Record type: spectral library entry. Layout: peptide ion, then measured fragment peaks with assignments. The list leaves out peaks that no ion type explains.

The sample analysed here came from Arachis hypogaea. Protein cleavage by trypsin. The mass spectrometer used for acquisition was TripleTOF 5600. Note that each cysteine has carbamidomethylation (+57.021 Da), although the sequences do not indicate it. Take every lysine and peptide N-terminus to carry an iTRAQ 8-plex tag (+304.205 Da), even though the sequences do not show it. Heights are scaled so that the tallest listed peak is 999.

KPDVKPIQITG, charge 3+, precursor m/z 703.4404
1932.231 : 180 "b9"
1819.147 : 371 "b8"
1691.101 : 125 "b7"
1480.952 : 284 "b5"
1371.794 : 157 "y10"
1048.653 : 109 "b4"
949.576 : 383 "b3"
744.448 : 365 "int(PDVK)"
737.509 : 999 "b1"
628.365 : 203 "y6"
452.280 : 113 "int(PIQI)"
339.201 : 528 "int(PIQ)"
305.210 : 563 "cleaved tag"
177.087 : 162 "y2"
Probability: 99%

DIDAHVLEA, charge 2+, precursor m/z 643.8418
1197.639 : 231 "b8"
1068.595 : 237 "b7"
955.513 : 566 "b6"
856.447 : 94 "b5"
719.383 : 999 "b4"
648.357 : 317 "b3"
533.326 : 87 "b2"
420.238 : 331 "b1"
305.214 : 114 "cleaved tag"
110.072 : 763 "imm. H"
Probability: 99%

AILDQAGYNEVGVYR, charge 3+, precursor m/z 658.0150
1136.630 : 190 "b8"
1127.563 : 230 "y10"
1056.510 : 237 "y9"
999.484 : 236 "y8"
973.558 : 367 "b7"
916.535 : 355 "b6"
836.428 : 440 "y7"
722.380 : 261 "y6"
717.452 : 425 "b4"
602.422 : 320 "b3"
593.344 : 370 "y5"
494.269 : 333 "y4"
489.326 : 999 "b2"
420.232 : 249 "y3-NH3"
376.251 : 781 "b1"
175.120 : 583 "y1"
158.091 : 202 "y1-NH3"
136.076 : 952 "imm. Y"
Probability: 99%

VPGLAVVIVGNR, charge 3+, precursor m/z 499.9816
841.546 : 92 "b6"
827.494 : 88 "y8"
742.482 : 280 "b5"
671.448 : 178 "b4"
657.397 : 746 "y6"
643.438 : 74 "a4"
558.339 : 999 "y5"
445.249 : 664 "y4"
428.223 : 149 "y4-NH3"
404.274 : 809 "b1"
376.282 : 98 "a1"
346.182 : 270 "y3"
339.202 : 155 "int(PGLA)"
329.159 : 154 "y3-NH3"
305.211 : 224 "cleaved tag"
213.157 : 87 "int(VI)"
199.144 : 69 "int(VV)"
185.166 : 172 "int(VI-CO)"
175.118 : 202 "y1"
171.112 : 91 "int(GL)"
158.092 : 69 "y1-NH3"
155.080 : 103 "int(PG)"
143.116 : 86 "int(GL-CO)"
Probability: 99%

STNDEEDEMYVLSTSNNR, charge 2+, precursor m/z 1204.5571
1428.662 : 375 "y12"
1195.516 : 999 "p-H2O 2+"
1053.513 : 269 "y9"
890.458 : 268 "y8"
851.400 : 461 "b5"
791.397 : 497 "y7"
722.357 : 246 "b4"
678.303 : 969 "y6"
607.333 : 164 "b3"
591.293 : 350 "y5"
493.292 : 333 "b2"
475.279 : 164 "b2-H2O"
392.239 : 628 "b1"
Probability: 99%